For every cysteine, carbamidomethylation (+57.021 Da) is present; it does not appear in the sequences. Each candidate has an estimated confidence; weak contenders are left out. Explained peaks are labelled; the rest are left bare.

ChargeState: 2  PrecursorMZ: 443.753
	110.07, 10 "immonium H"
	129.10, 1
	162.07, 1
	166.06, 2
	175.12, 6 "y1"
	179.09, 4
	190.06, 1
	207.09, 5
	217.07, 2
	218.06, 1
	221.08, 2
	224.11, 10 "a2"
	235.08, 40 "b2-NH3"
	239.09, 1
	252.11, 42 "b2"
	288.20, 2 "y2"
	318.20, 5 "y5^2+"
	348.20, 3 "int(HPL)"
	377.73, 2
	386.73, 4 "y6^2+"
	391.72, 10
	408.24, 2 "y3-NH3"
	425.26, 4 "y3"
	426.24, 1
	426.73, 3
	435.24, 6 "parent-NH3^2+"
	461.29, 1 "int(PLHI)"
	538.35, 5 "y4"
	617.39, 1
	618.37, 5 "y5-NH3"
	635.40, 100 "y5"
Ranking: {"NHPLHIR": 0.99}
Chemical formula: C39H63N15O9; Calculated mass: 885.4933 Da; Explained intensity: 86%; Taxon: Homo sapiens; Measured neutral mass: 885.491 Da; Order not fixed by the main ion series: none

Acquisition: The analysed material came from Homo sapiens. Digestion enzyme: trypsin. Data were collected on Orbitrap Fusion Lumos.